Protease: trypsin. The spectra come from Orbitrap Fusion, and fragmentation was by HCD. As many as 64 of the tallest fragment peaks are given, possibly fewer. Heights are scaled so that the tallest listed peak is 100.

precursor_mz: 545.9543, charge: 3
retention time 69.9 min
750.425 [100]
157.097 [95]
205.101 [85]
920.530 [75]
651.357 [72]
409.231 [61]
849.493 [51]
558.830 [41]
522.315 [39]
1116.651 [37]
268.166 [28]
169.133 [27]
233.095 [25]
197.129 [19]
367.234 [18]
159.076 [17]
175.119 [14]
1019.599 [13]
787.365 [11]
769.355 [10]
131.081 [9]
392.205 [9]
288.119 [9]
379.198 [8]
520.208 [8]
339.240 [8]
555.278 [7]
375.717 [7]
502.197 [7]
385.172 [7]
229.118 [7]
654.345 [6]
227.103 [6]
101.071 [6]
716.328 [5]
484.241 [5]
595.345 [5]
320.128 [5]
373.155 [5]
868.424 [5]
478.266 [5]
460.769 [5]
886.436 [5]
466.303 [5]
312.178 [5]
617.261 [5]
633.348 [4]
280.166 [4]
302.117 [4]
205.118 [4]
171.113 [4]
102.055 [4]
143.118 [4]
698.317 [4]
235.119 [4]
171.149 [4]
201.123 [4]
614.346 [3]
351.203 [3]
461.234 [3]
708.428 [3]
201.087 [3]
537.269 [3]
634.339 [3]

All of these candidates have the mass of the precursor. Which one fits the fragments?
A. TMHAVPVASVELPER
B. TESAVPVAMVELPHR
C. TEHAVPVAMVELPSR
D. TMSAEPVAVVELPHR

Option D: TMSAEPVAVVELPHR.

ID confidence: very strong
Marked peaks: immonium E 102.055, int(SA-CO) 131.081, int(VA-CO) 143.118, int(SA) 159.076, int(PV-CO) 169.133, int(VA) 171.113, y1 175.119, int(PV) 197.129, int(AE) 201.087, int(VE-CO) 201.123, a2 205.101, y3^2 205.118, int(EP) 227.103, int(VE) 229.118, b2 233.095, int(PH) 235.119, int(PVA) 268.166, int(SAE) 288.119, b3-H2O 302.117, y2 312.178, b3 320.128, int(PVAV) 367.234, b4-H2O 373.155, y6^2 375.717, int(SAEP) 385.172, y3-NH3 392.205, y3 409.231, y8^2 460.769, int(PVAVV) 466.303, b5-H2O 502.197, b5 520.208, y4 522.315, y10^2 558.830, int(PVAVVE) 595.345, y11-H2O^2 614.346, b6 617.261, y5-H2O 633.348, y5 651.357, b7-H2O 698.317, b7 716.328, y6 750.425, b8-H2O 769.355, b8 787.365, y7 849.493, b9-H2O 868.424, b9 886.436, y8 920.530, y9 1019.599, y10 1116.651